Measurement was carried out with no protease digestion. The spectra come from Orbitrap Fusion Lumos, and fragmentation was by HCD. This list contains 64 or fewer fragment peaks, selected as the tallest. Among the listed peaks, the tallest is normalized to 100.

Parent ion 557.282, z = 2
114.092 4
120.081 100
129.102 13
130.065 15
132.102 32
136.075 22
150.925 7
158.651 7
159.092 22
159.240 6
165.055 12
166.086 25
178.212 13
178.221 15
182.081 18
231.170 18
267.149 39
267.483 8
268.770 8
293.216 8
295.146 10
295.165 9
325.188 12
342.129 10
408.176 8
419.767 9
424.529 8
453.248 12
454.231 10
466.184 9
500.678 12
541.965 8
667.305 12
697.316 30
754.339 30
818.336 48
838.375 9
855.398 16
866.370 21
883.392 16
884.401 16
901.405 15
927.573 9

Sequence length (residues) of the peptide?
9 residues.

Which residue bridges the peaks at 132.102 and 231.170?
Taking the difference yields 99.068, in agreement with valine (V), residue mass 99.068.

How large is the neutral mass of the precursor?
1112.549 Da, obtained as 2 × (m/z − 1.00728).

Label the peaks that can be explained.
y1 132.102, y2 231.170, b3 325.188, b4 453.248, b6 697.316, b7 883.392, y1-H2O 114.092, b7-NH3 866.370, a7 855.398, PLQD internal 454.231, imm W 159.092, b7 M+1 884.401

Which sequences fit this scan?
NPLQDEWVL
How sure: secure

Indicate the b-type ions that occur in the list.
b3, b4, b6 and b7.

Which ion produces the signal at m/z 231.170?
At m/z 231.170 the ion is y2, which denotes the last 2 residues (VL), charge 1+.

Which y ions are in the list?
y1 and y2.

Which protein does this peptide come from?
Galactose-1-phosphate uridylyltransferase (GALT, P07902), residues 35 to 43.